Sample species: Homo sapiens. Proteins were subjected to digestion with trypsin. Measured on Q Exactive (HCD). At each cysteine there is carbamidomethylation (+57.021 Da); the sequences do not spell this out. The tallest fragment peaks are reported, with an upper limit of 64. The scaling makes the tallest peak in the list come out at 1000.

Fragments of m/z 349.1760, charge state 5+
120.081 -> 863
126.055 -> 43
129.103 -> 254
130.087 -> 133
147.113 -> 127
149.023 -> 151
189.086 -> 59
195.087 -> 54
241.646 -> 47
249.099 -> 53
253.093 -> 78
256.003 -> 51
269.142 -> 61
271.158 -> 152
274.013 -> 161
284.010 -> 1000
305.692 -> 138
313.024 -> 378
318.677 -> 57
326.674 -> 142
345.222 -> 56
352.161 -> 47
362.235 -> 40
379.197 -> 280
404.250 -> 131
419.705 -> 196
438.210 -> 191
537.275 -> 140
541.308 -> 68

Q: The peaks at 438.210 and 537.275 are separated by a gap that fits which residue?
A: It works out to 99.065, which fits valine (V) (residue mass 99.068).

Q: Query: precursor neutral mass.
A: Evaluating 5 × (m/z − 1.00728) gives 1740.844 Da.

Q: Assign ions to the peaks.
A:
147.113 y1
404.250 y4
541.308 y5
271.158 y5^2
379.197 y7^2
438.210 b4
537.275 b5
269.142 b5^2
318.677 b6^2
419.705 b8^2
129.103 y1-H2O
130.087 y1-NH3
326.674 y6-H2O^2
195.087 internal-HG
253.093 internal-DH
352.161 internal-DHV
120.081 immonium F

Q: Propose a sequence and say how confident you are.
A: GKDHVVSDFSEHGSLK
ID confidence: secure

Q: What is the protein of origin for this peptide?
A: Delta-1-pyrroline-5-carboxylate synthase (ALDH18A1, P54886), residues 766 to 781.

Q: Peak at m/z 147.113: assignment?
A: Assignment for m/z 147.113: y1, i.e. the last residue (K), charge 1+.